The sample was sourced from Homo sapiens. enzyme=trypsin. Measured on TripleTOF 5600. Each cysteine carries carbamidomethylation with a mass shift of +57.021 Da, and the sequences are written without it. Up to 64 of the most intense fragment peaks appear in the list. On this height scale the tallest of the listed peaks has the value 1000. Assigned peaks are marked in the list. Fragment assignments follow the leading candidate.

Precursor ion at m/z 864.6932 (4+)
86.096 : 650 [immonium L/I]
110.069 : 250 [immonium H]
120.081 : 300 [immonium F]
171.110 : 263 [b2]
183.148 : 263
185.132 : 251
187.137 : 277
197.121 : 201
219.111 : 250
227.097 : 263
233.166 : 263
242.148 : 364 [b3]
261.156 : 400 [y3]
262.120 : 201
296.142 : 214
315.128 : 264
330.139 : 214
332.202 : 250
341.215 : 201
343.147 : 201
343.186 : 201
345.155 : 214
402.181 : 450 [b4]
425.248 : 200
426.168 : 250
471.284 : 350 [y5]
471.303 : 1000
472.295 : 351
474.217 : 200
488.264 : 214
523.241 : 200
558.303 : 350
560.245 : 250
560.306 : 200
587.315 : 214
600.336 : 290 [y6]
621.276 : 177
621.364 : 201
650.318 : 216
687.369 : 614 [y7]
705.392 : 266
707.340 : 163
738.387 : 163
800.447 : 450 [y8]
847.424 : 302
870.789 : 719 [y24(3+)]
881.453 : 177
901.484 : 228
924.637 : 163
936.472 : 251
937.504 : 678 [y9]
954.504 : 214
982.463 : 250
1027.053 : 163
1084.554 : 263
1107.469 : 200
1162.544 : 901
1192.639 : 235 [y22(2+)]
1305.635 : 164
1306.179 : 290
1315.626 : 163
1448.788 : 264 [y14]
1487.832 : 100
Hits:
  LGACLAFLPEAFDFIARDPAETLHLSEPLGGK (probable)
Precursor error: -4.6 ppm
Explained intensity: 34%
Protein match: Deaminated glutathione amidase (NIT1, Q86X76)
Protein positions: 77-108
Order not fixed by the main ion series: L1-G2, L5-L8, P9-E10, A11-D18, P19-L23, P28-L29, G30-K32